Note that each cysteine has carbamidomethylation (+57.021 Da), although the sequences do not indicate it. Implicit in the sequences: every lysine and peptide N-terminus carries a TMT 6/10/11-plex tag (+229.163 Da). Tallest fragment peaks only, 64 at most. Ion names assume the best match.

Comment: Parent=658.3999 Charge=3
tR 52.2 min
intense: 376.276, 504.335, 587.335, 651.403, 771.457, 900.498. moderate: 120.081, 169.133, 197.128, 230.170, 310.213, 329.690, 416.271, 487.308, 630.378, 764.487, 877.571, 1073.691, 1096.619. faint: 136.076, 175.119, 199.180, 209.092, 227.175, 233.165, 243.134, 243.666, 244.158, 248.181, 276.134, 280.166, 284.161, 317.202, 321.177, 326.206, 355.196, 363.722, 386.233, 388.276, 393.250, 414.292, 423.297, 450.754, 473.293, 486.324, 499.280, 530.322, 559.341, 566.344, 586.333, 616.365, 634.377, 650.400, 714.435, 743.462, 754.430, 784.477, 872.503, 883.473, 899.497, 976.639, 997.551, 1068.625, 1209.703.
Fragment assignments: 376.276 (y1), 504.335 (y2), 651.403 (y3), 326.206 (y3^2), 764.487 (y4), 877.571 (y5), 976.639 (y6), 1073.691 (y7), 317.202 (b1), 416.271 (b2), 473.293 (b3), 587.335 (b4), 771.457 (b6), 900.498 (b7), 997.551 (b8), 1096.619 (b9), 1209.703 (b10), 486.324 (y2-18), 487.308 (y2-17), 244.158 (y2-17^2), 634.377 (y3-17), 754.430 (b6-17), 883.473 (b7-17), 388.276 (a2), 559.341 (a4), 743.462 (a6), 872.503 (a7), 1068.625 (a9), 169.133 (internal PV-28), 197.128 (internal PV), 199.180 (internal IL-28), 227.175 (internal IL), 243.134 (internal IE), 276.134 (internal FQ), 310.213 (internal PVI), 423.297 (internal PVIL), 120.081 (immonium F), 230.170 (cleaved tag)
Proposed peptide: SVGNAIEPVILFQK
Certainty: confident
Molecular formula: C86[13C]8H155N19[15N]2O24
Precursor error: +0.8 ppm
Bonds covered: 12 of 13
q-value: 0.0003
Taxon: Rattus norvegicus
Stretches of unproven order: A5-I6

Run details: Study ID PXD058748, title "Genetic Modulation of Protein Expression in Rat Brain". This sample is of Rattus norvegicus origin. The sample: material: whole brain. Proteins were cut into peptides with trypsin. How were the spectra acquired? On Orbitrap Fusion, using HCD.